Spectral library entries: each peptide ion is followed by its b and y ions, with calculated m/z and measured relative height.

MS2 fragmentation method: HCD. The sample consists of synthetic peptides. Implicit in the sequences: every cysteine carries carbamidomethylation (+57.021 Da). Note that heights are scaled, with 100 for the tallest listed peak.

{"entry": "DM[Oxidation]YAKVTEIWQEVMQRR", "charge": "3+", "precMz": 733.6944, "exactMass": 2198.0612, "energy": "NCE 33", "peakList": [[175.119, 51, "y1+"], [263.070, 63, "b2+"], [345.197, 6, "y5++"], [426.133, 21, "b3+"], [459.279, 1, "y3+"], [473.748, 2, "y7++"], [497.170, 6, "b4+"], [566.788, 8, "y8++"], [590.319, 3, "y4+"], [623.330, 17, "y9++"], [687.851, 11, "y10++"], [689.388, 7, "y5+"], [738.375, 59, "y11++"], [787.909, 100, "y12++"], [818.430, 2, "y6+"], [851.956, 83, "y13++"], [887.475, 82, "y14++"], [946.489, 3, "y7+"], [969.007, 51, "y15++"], [1067.508, 2, "b9+"]]}

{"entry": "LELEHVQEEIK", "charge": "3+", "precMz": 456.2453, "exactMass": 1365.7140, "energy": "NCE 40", "peakList": [[147.113, 100, "y1+"], [243.134, 32, "b2+"], [260.197, 54, "y2+"], [389.239, 8, "y3+"], [441.738, 40, "y7++"], [506.259, 6, "y8++"], [518.282, 15, "y4+"], [562.801, 5, "y9++"], [622.320, 6, "b5+"], [646.341, 26, "y5+"], [745.409, 31, "y6+"], [882.468, 16, "y7+"], [1011.511, 4, "y8+"]]}

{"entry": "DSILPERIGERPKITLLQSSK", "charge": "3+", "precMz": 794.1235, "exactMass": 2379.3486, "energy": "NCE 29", "peakList": [[147.113, 91, "y1+"], [203.066, 12, "b2+"], [234.145, 95, "y2+"], [316.150, 38, "b3+"], [321.177, 100, "y3+"], [429.234, 15, "b4+"], [449.235, 25, "y4+"], [562.320, 13, "y5+"], [633.844, 68, "b11++"], [746.418, 10, "b13++"], [853.483, 15, "b15++"], [910.025, 49, "b16++"], [966.568, 74, "b17++"], [976.568, 39, "y17++"], [1030.597, 95, "b18++"], [1033.110, 10, "y18++"], [1074.113, 34, "b19++"], [1114.683, 19, "y10+"], [1117.629, 31, "b20++"]]}

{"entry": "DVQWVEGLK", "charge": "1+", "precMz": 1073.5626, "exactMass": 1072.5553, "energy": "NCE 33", "peakList": [[147.113, 11, "y1+"], [215.103, 20, "b2+"], [260.197, 3, "y2+"], [317.218, 31, "y3+"], [343.161, 100, "b3+"], [446.261, 43, "y4+"], [529.241, 53, "b4+"], [545.329, 30, "y5+"], [628.309, 18, "b5+"], [731.409, 24, "y6+"], [757.352, 4, "b6+"], [814.373, 11, "b7+"], [859.467, 8, "y7+"], [927.457, 3, "b8+"], [958.536, 4, "y8+"]]}

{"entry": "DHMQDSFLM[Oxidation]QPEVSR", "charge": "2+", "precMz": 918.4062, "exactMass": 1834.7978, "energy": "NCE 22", "peakList": [[175.119, 8, "y1+"], [253.093, 77, "b2+"], [262.151, 34, "y2+"], [361.219, 17, "y3+"], [384.134, 53, "b3+"], [512.192, 36, "b4+"], [587.315, 100, "y5+"], [627.219, 61, "b5+"], [714.251, 8, "b6+"], [715.373, 48, "y6+"], [792.363, 31, "y13++"], [860.893, 70, "y14++"], [862.409, 57, "y7+"], [974.404, 37, "b8+"], [975.493, 30, "y8+"], [1121.439, 39, "b9+"], [1122.561, 12, "y9+"], [1209.593, 47, "y10+"], [1249.498, 57, "b10+"], [1324.620, 27, "y11+"], [1452.679, 20, "y12+"], [1583.719, 19, "y13+"]]}

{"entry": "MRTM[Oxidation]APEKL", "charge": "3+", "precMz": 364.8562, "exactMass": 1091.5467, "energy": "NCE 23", "peakList": [[132.102, 7, "y1+"], [195.102, 2, "b3++"], [243.650, 30, "y4++"], [260.197, 30, "y2+"], [268.620, 47, "b4++"], [279.168, 3, "y5++"], [288.149, 8, "b2+"], [304.138, 11, "b5++"], [389.197, 19, "b3+"], [389.239, 8, "y3+"], [403.210, 4, "y7++"], [481.260, 29, "y8++"], [486.292, 100, "y4+"], [536.232, 50, "b4+"], [557.329, 18, "y5+"], [607.269, 18, "b5+"], [833.364, 4, "b7+"]]}

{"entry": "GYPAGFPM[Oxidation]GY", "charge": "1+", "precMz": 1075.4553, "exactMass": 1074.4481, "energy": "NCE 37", "peakList": [[182.081, 8, "y1+"], [221.092, 2, "b2+"], [239.103, 10, "y2+"], [318.145, 5, "b3+"], [386.138, 47, "y3+"], [389.182, 2, "b4+"], [446.203, 5, "b5+"], [483.191, 100, "y4+"], [593.272, 2, "b6+"], [630.259, 4, "y5+"], [855.371, 1, "y8+"]]}